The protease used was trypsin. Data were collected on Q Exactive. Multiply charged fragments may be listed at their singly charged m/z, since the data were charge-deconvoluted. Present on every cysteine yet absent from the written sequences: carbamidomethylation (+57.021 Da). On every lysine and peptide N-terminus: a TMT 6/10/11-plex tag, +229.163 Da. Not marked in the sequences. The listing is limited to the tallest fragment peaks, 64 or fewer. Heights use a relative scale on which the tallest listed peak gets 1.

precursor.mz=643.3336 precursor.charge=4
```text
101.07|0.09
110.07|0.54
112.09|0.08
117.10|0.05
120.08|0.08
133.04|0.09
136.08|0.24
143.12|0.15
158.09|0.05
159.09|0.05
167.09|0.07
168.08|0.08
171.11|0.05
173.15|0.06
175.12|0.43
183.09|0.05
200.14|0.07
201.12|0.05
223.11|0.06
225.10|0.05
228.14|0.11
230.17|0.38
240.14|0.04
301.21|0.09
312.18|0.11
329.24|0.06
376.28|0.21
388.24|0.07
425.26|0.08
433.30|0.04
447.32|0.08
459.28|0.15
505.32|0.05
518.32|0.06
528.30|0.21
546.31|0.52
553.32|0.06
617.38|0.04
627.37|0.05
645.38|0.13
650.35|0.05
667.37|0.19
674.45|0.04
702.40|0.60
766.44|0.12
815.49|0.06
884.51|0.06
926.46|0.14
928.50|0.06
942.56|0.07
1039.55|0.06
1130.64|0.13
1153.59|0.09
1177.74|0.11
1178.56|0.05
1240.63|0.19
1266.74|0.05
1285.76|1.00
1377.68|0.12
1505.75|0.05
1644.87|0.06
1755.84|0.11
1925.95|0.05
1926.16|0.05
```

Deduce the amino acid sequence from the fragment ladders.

The 4+ precursor ion, m/z 643.3336, has neutral mass 2569.305 Da.

Reading the y ions from the C-terminus, with water plus a proton (19.018) as the start:
y1 175.12: +156.10 = R
y2 312.18: +137.06 = H
y3 425.26: +113.08 = L/I
y4 553.32: +128.06 = Q
y5 667.37: +114.05 = N
y6 766.44: +99.07 = V
y7 926.46: +160.02 = C(+57.02)
y8 1039.55: +113.09 = L/I
y9 1153.59: +114.04 = N
y10 1240.63: +87.04 = S
y11 1377.68: +137.05 = H
y? 1505.75: +128.07 = possibly Q, or A + G
y? 1755.84: +250.09 = possibly S + Y
y? 1925.95: +170.11 = possibly A + V, or G + L/I
How far from the last y ion to MH+? 644.36 = a gap, not read here

From a start of one proton (1.007), the b ions read from the N-terminal end:
b1 301.21: +300.20 = A with the terminal +229.16
b2 388.24: +87.03 = S
b3 459.28: +71.04 = A
b4 546.31: +87.03 = S
b5 645.38: +99.07 = V
b6 702.40: +57.02 = G
b7 815.49: +113.09 = L/I
b? 1644.87: +829.38 = a gap, not read here

Sequence with mass gaps: ASASVGL[gap 250.09][gap 128.07]HSNLCVNQLHR. Any L could be I.

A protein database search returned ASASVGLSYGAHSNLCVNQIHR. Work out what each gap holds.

SY weighs 250.095, for the gap of 250.09.
GA weighs 128.059, for the gap of 128.07.
Calculated mass 2569.302 Da; observed 2569.305 Da.

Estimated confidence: high, 99%
Identified fragments:
101.07  Q immonium
110.07  H immonium
112.09  R-NH3 immonium
133.04  C(cam) immonium
136.08  Y immonium
143.12  internal GL-CO
158.09  y(1)-NH3
171.11  internal GL
175.12  y(1)
200.14  internal NL-CO
201.12  internal LS
225.10  internal HS
228.14  internal NL
230.17  whole tag
301.21  b(1)
312.18  y(2)
388.24  b(2)
425.26  y(3)
459.28  b(3)
518.32  a(4)
528.30  b(4)-H2O
546.31  b(4)
553.32  y(4)
617.38  a(5)
627.37  b(5)-H2O
645.38  b(5)
650.35  y(5)-NH3
667.37  y(5)
702.40  b(6)
766.44  y(6)
815.49  b(7)
884.51  b(8)-H2O
926.46  y(7)
1039.55  y(8)
1153.59  y(9)
1240.63  y(10)
1377.68  y(11)
1505.75  y(13)
1644.87  b(15)
1755.84  y(15)
1925.95  y(17)